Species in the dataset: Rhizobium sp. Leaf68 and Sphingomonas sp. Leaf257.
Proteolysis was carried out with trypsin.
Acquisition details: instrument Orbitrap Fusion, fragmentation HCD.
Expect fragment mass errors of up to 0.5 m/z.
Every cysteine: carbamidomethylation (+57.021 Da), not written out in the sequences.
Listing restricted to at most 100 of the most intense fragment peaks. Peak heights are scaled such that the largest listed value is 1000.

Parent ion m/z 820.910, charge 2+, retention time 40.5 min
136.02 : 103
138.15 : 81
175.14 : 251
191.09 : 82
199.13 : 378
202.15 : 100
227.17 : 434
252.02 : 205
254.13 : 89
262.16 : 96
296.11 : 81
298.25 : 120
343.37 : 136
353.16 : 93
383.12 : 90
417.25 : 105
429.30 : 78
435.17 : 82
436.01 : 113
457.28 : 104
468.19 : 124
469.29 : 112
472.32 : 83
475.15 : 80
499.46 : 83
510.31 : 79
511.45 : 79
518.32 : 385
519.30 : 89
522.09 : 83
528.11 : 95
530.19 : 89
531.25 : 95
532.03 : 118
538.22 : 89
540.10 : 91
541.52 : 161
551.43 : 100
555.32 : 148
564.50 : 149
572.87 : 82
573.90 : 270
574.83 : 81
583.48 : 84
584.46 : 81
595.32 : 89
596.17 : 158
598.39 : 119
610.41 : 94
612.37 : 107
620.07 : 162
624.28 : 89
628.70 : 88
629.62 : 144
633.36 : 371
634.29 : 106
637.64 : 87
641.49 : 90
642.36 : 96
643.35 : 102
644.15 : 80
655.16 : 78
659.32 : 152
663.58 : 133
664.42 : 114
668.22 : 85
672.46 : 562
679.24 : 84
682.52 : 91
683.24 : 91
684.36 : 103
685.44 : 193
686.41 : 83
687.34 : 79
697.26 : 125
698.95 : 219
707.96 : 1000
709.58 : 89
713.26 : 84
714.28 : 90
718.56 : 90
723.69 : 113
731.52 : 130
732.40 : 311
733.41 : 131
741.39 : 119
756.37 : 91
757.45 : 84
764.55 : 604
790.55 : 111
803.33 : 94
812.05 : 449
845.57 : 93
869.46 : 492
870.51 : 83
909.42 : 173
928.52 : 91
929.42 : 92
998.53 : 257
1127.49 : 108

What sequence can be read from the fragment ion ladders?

Neutral precursor mass: 1639.805 Da, from m/z 820.910 at charge 2+.

y series, C-terminal residue first, counted from water plus a proton (19.018):
y1 175.14: +156.12 = R
y3 417.25: +242.11 = a gap, perhaps E + L/I, or K/Q + N
y4 518.32: +101.07 = T
y5 633.36: +115.04 = D
y6 732.40: +99.04 = V
y7 869.46: +137.06 = H
y8 998.53: +129.07 = E
y9 1127.49: +128.96 = E
Spacing between the final y ion and MH+: 513.32 = a gap (residues unknown)

b series (read from the N-terminus; start 1.007, a proton):
b2 227.17: +226.16 = a gap, perhaps E + P, or L/I + L/I
b3 298.25: +71.08 = A
b? 643.35: +345.10 = a gap (residues unknown)
b? 909.42: +266.07 = a gap, perhaps E + H

The complement of y 1127.49 lies 216.08 from b 298.25: a gap, perhaps D + T, or E + S

So far the sequence reads [226.16]A[216.08]EEHVDT[242.11]R, with masses in place of the unread parts.

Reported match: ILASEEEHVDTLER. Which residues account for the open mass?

The gap of 226.16 is IL, calculated 226.168.
The gap of 216.08 is SE, calculated 216.075.
The gap of 242.11 is LE, calculated 242.127.
Total: 1639.805 Da calculated, 1639.805 Da from the precursor.

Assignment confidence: 99%
Matched peaks: 175.14 y(1), 199.13 a(2), 227.17 b(2), 298.25 b(3), 417.25 y(3), 518.32 y(4), 519.30 y(4) iso1, 633.36 y(5), 634.29 y(5) iso1, 643.35 b(6), 672.46 y(11) 2+, 707.96 y(12) 2+, 732.40 y(6), 733.41 y(6) iso1, 764.55 y(13) 2+, 812.05 p-H2O 2+, 869.46 y(7), 870.51 y(7) iso1, 909.42 b(8), 998.53 y(8), 1127.49 y(9)